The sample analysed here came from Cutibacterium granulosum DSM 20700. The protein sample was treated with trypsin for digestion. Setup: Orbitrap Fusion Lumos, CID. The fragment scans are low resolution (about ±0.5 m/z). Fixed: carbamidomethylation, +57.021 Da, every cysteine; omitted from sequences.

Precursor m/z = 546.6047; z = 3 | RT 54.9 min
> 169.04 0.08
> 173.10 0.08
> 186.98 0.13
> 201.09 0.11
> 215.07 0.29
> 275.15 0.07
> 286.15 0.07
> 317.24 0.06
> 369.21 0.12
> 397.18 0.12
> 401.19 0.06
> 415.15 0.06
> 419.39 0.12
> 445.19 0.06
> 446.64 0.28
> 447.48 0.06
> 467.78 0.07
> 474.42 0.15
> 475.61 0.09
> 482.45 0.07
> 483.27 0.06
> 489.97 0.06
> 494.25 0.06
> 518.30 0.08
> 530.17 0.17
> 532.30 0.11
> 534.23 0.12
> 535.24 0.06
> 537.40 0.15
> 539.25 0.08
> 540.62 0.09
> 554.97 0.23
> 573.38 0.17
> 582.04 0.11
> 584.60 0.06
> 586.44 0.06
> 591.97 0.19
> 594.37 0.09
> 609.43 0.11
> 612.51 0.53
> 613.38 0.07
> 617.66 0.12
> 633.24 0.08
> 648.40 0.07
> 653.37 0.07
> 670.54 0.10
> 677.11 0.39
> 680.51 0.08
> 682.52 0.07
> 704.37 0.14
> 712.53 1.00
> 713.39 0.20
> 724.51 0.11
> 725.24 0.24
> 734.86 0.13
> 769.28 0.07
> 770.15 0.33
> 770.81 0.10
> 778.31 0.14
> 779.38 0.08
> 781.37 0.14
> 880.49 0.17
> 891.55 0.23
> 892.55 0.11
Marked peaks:
186.98 a2
215.07 b2
286.15 b3
317.24 y5++
397.18 b4-H2O
401.19 y3-H2O
415.15 b4
467.78 b9++
494.25 b10-H2O++
530.17 b5
534.23 y4
535.24 y4 iso1
540.62 precursor-H2O+++
554.97 y10++
612.51 y11++
633.24 y5
677.11 y12++
704.37 y6
712.53 y13++
770.15 y14++
Peptide candidates: {"VDAEDPAHVAVDLMR": "high"}
Elemental formula: C69H112N20O24S; Mass error: +2.7 ppm; Intensity explained: 45%; Bond coverage: 8 of 14; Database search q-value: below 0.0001; Species: Cutibacterium granulosum; Measured neutral mass: 1636.792 Da